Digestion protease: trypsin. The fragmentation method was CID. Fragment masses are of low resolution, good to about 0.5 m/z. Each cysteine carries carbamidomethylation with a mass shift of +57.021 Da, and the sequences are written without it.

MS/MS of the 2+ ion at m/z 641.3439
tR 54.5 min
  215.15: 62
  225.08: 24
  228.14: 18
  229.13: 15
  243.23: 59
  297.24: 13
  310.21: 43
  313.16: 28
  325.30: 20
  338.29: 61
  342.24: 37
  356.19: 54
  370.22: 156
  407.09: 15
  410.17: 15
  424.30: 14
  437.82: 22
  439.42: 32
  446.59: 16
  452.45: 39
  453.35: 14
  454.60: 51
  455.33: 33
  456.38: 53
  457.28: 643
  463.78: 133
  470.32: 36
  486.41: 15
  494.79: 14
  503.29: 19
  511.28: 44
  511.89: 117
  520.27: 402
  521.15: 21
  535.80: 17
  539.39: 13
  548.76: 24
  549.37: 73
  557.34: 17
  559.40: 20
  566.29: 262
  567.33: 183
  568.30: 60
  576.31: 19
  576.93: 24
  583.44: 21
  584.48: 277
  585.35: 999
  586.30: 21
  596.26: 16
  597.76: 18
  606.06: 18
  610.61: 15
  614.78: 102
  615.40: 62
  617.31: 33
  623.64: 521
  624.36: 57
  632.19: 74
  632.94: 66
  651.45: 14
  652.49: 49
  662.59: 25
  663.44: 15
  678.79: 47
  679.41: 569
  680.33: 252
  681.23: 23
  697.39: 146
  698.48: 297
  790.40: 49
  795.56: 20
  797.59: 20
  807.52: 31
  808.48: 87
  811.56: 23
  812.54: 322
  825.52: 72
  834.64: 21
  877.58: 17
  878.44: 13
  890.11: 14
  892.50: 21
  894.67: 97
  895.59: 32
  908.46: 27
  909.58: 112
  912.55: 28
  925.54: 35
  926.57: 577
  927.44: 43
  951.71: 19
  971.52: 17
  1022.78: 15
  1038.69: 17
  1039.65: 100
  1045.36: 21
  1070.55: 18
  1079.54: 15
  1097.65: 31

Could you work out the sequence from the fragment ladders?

Precursor neutral mass is 1280.673 Da (m/z 641.3439, charge state 2+).

The y series goes from the C-terminus, and its starting value is water plus a proton (19.018):
y2 313.16: +294.14 = possibly F + F, or F + M(+15.99), or M + Y, or M(+15.99) + M(+15.99)
y3 370.22: +57.06 = G
y4 457.28: +87.06 = S
y5 585.35: +128.07 = K/Q
y6 698.48: +113.13 = L/I
y7 812.54: +114.06 = N
y8 926.57: +114.03 = N
y9 1039.65: +113.08 = L/I
Whole peptide (MH+) minus the last y ion: 242.03 = possibly E + L/I, or K/Q + N

The b-ion series, read from the N-terminus, with a start of 1.007 (one proton):
b2 243.23: +242.22 = possibly E + L/I, or K/Q + N
b4 470.32: +227.09 = possibly A + R, or K/Q + V, or L/I + N
b5 584.48: +114.16 = N
b6 697.39: +112.91 = L/I
b7 825.52: +128.13 = K/Q
b8 912.55: +87.03 = S
b10 1097.65: +185.10 = possibly A + N, or G + K/Q
Whole peptide (MH+, less water) minus the last b ion: 166.02 = a stretch of undetermined residues

Between the cleavages of b 1097.65 and y 313.16, by the precursor mass: 128.12 = K/Q

Result: [242.22 Da]LNNL(K/Q)SG(K/Q)[166.02 Da], incomplete where a mass is shown. I and L are not distinguished.

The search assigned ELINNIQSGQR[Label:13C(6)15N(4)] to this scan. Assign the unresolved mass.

EL accounts for the 242.22 gap (calc. 242.127).
R[Label:13C(6)15N(4)] accounts for the 166.02 gap (calc. 166.109).
Total: 1280.671 Da calculated, 1280.673 Da from the precursor.

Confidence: almost certain
What each peak is: 215.15: a2; 243.23: b2; 313.16: y2; 338.29: b3-18; 370.22: y3; 452.45: b4-18; 457.28: y4; 463.78: y8(2+); 470.32: b4; 520.27: y9(2+); 566.29: b5-18; 576.93: y10(2+); 584.48: b5; 585.35: y5; 586.30: y5 iso1; 679.41: b6-18; 680.33: b6-18 iso1; 697.39: b6; 698.48: y6; 807.52: b7-18; 808.48: b7-17; 812.54: y7; 825.52: b7; 894.67: b8-18; 908.46: y8-18; 909.58: y8-17; 912.55: b8; 926.57: y8; 927.44: y8 iso1; 1039.65: y9; 1097.65: b10